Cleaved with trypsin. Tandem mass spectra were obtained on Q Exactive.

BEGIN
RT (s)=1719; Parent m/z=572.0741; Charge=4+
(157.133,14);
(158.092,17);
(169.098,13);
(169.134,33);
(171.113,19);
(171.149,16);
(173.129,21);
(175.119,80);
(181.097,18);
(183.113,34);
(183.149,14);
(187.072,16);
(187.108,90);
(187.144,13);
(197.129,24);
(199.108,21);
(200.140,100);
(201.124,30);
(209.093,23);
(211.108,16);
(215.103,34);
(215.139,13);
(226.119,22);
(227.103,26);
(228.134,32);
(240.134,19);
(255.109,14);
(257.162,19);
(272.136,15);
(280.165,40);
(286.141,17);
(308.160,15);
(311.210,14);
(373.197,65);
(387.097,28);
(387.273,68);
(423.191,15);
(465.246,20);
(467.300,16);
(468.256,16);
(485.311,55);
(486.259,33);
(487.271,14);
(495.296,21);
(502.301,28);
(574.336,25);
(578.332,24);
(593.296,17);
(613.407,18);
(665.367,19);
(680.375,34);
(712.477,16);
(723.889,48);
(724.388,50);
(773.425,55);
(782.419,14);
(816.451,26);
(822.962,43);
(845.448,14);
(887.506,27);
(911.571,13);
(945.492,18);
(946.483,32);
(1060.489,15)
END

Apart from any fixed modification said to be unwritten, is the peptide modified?
Nope.

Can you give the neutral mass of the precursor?
It comes to 2284.267 Da, via (m/z − 1.00728) × 4.

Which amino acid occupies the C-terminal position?
Arginine, symbol R.

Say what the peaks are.
175.12  y1
387.27  y3
502.30  y4
665.37  y5
574.34  y9^2
680.38  y11^2
723.89  y12^2
773.43  y13^2
822.96  y14^2
228.13  b2
158.09  y1-17
257.16  y2-17
211.11  b2-17
200.14  a2
286.14  internal-EGV
724.39  y12^2+i

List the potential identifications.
{"NLEGVKVVSPDRLNVYDIVR": "99%"}

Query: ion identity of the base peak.
The annotation at m/z 200.140 is a2, which stands for the first 2 residues (NL), charge 1+, minus CO.

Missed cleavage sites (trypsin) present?
missed=2; after K6 and R12.

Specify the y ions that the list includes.
y1, y3, y4, y5, y9, y11, y12, y13 and y14.

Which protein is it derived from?
Large ribosomal subunit protein uL4 (rplD, A0A0K2G9L7), residues 169 to 188.